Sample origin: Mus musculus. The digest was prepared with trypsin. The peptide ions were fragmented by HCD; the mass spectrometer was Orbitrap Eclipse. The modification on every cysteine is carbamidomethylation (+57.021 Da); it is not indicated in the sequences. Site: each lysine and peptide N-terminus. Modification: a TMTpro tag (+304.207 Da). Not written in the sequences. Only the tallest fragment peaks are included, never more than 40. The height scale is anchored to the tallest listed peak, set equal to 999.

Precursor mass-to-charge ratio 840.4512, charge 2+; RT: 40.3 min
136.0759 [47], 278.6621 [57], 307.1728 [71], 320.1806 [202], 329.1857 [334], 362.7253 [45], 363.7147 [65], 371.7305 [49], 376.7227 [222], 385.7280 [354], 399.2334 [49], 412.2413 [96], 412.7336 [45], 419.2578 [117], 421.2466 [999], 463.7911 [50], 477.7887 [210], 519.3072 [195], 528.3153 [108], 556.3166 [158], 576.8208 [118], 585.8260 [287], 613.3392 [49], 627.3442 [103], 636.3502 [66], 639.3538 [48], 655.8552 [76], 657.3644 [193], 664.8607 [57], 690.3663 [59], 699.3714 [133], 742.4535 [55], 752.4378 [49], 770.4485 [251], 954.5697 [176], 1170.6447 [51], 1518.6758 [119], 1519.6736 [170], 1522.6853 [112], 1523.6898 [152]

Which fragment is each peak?
419.26 b(1)+, 556.32 b(2)+, 657.36 b(3)+, 770.45 b(4)+, 954.57 b(6)+, 477.79 b(6)++, 528.32 b(7)++, 1170.64 b(8)+, 585.83 b(8)++, 636.35 b(9)++, 664.86 b(10)++, 639.35 b(3)-H2O+, 752.44 b(4)-H2O+, 519.31 b(7)-H2O++, 576.82 b(8)-H2O++, 627.34 b(9)-H2O++, 655.86 b(10)-H2O++, 699.37 b(11)-H2O++, 742.45 a(4)+

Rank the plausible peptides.
NHTLALTDTGSVF (confidence 99%)

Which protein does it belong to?
Protein RCC2 (Rcc2, Q8BK67), residues 210 to 222.

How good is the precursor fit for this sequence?
Calculated m/z: 840.4498; error: +1.6 ppm.

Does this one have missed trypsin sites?
No missed cleavages.